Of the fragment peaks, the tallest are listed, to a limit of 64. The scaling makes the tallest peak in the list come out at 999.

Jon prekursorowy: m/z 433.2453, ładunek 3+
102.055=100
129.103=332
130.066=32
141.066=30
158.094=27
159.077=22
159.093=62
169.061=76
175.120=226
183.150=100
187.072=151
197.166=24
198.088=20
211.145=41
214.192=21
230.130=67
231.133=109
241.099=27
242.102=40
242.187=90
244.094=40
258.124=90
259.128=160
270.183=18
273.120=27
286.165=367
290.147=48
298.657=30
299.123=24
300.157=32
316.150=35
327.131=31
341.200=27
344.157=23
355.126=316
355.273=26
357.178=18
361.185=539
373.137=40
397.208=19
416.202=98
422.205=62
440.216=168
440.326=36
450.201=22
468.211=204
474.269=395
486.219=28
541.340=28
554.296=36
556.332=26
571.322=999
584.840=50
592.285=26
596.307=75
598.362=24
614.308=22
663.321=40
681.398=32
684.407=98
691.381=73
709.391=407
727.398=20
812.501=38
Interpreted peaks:
- 102.055: a1
- 158.094: y1-NH3
- 159.077: a2
- 169.061: b2-H2O
- 175.120: y1
- 183.150: internal IP-CO
- 187.072: b2
- 211.145: internal IP
- 214.192: internal IK-CO
- 242.187: internal IK
- 244.094: b3
- 273.120: y2-NH3
- 286.165: y5^2+
- 290.147: y2
- 298.657: b6-H2O^2+
- 300.157: internal GEI
- 344.157: y3-NH3
- 355.126: b4-H2O
- 355.273: internal IKI
- 357.178: internal GGEI
- 361.185: y3
- 373.137: b4
- 397.208: internal PLAD
- 468.211: b5-H2O
- 474.269: y4
- 486.219: b5
- 554.296: y5-NH3
- 556.332: y10^2+
- 571.322: y5
- 584.840: y11^2+
- 596.307: b6-H2O
- 684.407: y6
- 709.391: b7-H2O
- 727.398: b7
- 812.501: y7
Proposed peptides:
1) EGGEIKIPLADR (confident)
Modifications: none | Molecular formula: C56H96N16O19 | Intensity explained: 73% | Backbone bonds with an ion: 11 of 11 | Source protein: DNA-directed RNA polymerase subunit beta' (rpoC, Q727C6)

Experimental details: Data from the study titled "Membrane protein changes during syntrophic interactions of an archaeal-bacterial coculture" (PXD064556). Species in the dataset: Nitratidesulfovibrio vulgaris str. Hildenborough and Methanococcus maripaludis S2. The sample: material: whole cells; medium: CCMA medium, anaerobic, 37 °C; time: stationary phase. Digestion enzyme: trypsin. Fragmentation: HCD; instrument: Orbitrap Exploris 480.